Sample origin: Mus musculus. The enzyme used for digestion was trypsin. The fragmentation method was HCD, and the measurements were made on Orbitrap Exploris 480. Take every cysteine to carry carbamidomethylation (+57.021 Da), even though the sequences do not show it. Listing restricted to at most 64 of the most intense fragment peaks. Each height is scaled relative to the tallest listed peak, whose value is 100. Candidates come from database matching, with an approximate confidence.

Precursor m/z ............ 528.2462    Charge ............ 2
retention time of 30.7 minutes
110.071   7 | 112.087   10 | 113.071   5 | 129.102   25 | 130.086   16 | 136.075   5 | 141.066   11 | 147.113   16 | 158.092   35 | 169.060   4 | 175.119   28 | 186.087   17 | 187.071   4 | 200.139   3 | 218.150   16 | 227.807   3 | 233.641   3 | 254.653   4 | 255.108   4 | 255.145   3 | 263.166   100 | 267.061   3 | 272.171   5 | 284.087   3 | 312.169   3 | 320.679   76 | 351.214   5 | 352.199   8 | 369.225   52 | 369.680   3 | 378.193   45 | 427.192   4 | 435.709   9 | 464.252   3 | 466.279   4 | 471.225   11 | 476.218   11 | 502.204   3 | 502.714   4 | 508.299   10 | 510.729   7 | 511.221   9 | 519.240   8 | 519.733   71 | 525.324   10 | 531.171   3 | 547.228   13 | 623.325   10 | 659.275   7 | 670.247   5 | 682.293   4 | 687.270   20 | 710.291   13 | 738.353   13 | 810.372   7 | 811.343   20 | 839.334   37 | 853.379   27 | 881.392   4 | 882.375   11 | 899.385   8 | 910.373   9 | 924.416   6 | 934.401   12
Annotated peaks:
175.119 → y1
272.171 → y2
369.225 → y3
525.324 → y4
263.166 → y4^2+
320.679 → y5^2+
378.193 → y6^2+
435.709 → y7^2+
471.225 → y8^2+
186.087 → b2
531.171 → b5
687.270 → b6
255.145 → y2-17
351.214 → y3-18
352.199 → y3-17
508.299 → y4-17
254.653 → y4-17^2+
623.325 → y5-17
312.169 → y5-17^2+
738.353 → y6-17
369.680 → y6-17^2+
853.379 → y7-17
427.192 → y7-17^2+
924.416 → y8-17
169.060 → b2-17
284.087 → b3-17
670.247 → b6-17
158.092 → a2
659.275 → a6
519.240 → parent-18^2+
519.733 → parent-17^2+
187.071 → int AD
112.087 → imm. R-17
Potential peptides:
1) NADDDRPPR (firm)
Modifications: none | Formula: C41H66N16O17 | Backbone bonds with an ion: 8 of 8 | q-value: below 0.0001 | Protein match: Eukaryotic translation initiation factor 3 subunit A (Eif3a, P23116) | Observed mass: 1054.478 Da | Residues the ladder does not order: none